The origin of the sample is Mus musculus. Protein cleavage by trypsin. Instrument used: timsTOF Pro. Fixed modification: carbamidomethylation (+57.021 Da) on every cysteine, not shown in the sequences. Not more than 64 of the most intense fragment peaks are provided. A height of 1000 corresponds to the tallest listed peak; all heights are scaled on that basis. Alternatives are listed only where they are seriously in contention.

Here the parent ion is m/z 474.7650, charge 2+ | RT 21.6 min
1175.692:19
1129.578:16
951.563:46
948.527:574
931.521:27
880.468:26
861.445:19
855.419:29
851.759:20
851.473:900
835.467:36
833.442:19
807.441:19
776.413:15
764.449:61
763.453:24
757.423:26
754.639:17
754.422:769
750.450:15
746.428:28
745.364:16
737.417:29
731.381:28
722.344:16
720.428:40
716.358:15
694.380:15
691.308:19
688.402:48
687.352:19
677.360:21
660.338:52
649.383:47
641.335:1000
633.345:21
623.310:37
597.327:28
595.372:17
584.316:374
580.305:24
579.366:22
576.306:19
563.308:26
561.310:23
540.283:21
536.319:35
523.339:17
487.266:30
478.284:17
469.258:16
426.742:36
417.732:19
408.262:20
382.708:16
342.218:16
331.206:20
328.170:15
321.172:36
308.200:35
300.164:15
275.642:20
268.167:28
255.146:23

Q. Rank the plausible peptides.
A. PPLGPTNPR [near certain]

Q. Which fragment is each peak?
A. 641.335 -> y6, 851.473 -> y8, 754.422 -> y7, 948.527 -> prec, 584.316 -> y5, 660.338 -> b7-NH3, 321.172 -> y6 2+, 308.200 -> b3, 487.266 -> y4, 268.167 -> PLG internal, 580.305 -> PLGPTN internal, 255.146 -> y2-NH3, 677.360 -> b7, 417.732 -> y8-NH3 2+, 469.258 -> y4-H2O

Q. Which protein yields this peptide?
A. Ras/Rap GTPase-activating protein SynGAP (Syngap1, F6SEU4), residues 1297 to 1305.